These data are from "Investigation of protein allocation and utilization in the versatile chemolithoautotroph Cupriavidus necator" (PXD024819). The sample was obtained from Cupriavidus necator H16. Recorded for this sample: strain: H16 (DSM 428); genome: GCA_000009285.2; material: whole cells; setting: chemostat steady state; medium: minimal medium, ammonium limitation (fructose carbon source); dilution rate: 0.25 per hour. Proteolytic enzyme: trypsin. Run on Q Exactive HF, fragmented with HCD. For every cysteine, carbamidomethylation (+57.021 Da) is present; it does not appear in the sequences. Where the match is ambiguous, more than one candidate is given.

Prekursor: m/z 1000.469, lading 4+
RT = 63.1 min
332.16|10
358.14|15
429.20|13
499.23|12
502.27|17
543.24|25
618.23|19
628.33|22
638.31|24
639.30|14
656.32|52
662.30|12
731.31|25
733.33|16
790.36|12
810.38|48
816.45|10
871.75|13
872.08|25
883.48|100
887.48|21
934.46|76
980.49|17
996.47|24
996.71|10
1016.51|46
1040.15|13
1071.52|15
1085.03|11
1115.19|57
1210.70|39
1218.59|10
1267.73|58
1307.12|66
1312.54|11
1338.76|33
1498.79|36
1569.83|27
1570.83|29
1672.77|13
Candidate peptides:
1. TPTENLPEMMELPESMHPWFVGVQFHPEFTSTPR | 90%
Modified residues: none; Chemical formula: C181H264N44O53S3; Calculated monoisotopic mass: 3997.8478 Da; Explained intensity: 48%; Source protein: CTP synthase (pyrG, Q0KCE5); Location: 495-528; Organism: Cupriavidus necator; Order not shown by the fragments: T1-E4, P7-L12, P13-M16, P18-Q24, P27-R34
Fragment annotation: {"934.46": "y8", "1307.12": "y22 2+", "1115.19": "y28 3+", "656.32": "b6", "1016.51": "y17 2+", "543.24": "b5", "731.31": "int PEMMEL", "872.08": "y22 3+ 13C", "638.31": "b6-H2O", "628.33": "a6", "618.23": "int PEMME", "1071.52": "y9", "358.14": "int PEM", "639.30": "b6-NH3", "429.20": "b4", "871.75": "y22 3+", "1085.03": "y18 2+", "1218.59": "y10"}
Likely co-fragmented peptide: YAPVACAGPLLAAEIDALGK (2+, m/z 1000.53): b3 332.16, b5 502.27, b6 662.30, b7 733.33, b8 790.36, y8 816.45, y9 887.48, y12 1210.70, y13 1267.73, y14 1338.76, y15 1498.79, y16 1569.83